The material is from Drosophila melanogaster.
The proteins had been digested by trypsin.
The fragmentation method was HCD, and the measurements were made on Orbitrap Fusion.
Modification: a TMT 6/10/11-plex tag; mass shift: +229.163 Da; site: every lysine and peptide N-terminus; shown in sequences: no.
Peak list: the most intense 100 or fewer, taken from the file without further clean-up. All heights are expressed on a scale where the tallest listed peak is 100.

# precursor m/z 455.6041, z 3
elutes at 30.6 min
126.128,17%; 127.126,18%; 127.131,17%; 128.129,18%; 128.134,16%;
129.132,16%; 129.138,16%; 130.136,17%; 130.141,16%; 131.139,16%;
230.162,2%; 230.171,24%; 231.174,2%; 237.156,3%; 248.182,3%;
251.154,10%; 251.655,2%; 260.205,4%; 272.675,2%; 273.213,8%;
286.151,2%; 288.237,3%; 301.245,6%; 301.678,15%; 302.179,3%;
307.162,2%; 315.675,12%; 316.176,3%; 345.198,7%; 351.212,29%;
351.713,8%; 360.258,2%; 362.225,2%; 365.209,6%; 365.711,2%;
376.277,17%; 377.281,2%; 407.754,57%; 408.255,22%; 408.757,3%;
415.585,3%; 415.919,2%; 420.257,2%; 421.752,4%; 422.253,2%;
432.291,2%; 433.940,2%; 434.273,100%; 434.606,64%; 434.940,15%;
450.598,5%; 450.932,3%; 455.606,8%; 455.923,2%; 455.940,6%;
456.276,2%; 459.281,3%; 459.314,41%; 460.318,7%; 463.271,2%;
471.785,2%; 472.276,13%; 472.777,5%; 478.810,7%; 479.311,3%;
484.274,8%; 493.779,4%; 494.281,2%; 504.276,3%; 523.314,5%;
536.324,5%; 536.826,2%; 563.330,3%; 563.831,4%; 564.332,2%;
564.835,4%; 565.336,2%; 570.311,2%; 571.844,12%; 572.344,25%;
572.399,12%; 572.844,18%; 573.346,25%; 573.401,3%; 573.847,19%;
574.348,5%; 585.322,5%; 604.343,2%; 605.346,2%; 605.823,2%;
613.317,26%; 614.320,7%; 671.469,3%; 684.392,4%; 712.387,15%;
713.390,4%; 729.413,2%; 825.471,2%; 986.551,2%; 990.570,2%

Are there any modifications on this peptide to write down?
Yes. Modification list: oxidation on M6.

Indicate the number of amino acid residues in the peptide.
Its length is 7 residues.

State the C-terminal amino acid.
K (lysine).

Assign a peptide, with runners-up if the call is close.
DREVIM[Oxidation]K [99%]

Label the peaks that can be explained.
reporter ion (126.128) | reporter ion (127.126) | reporter ion (127.131) | reporter ion (128.129) | reporter ion (128.134) | reporter ion (129.132) | reporter ion (129.138) | reporter ion (130.136) | reporter ion (130.141) | reporter ion (131.139) | intact tag (230.171) | intact tag M+1 (231.174) | b2++ (251.154) | b2++ M+1 (251.655) | b3-NH3++ (307.162) | b3++ (315.675) | b3++ M+1 (316.176) | b1+ (345.198) | b4++ (365.209) | b4++ M+1 (365.711) | y1+ (376.277) | y1+ M+1 (377.281) | b5++ (421.752) | b5++ M+1 (422.253) | precursor-CH4SO+++ (434.273) | precursor-CH4SO+++ M+1 (434.606) | precursor-CH4SO+++ M+2 (434.940) | precursor+++ (455.606) | precursor+++ M+1 (455.940) | precursor+++ M+2 (456.276) | y2-CH4SO+ (459.314) | y2-CH4SO+ M+1 (460.318) | b2-NH3+ (484.274) | y2+ (523.314) | y3-CH4SO+ (572.399) | y3-CH4SO+ M+1 (573.401) | b3-NH3+ (613.317) | b3-NH3+ M+1 (614.320) | y4-CH4SO+ (671.469) | b4-NH3+ (712.387) | b4-NH3+ M+1 (713.390) | b4+ (729.413) | b5-NH3+ (825.471)

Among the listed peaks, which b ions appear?
b1, b2, b3, b4 and b5.

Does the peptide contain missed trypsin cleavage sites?
The enzyme failed to cut after R2, giving a count of 1.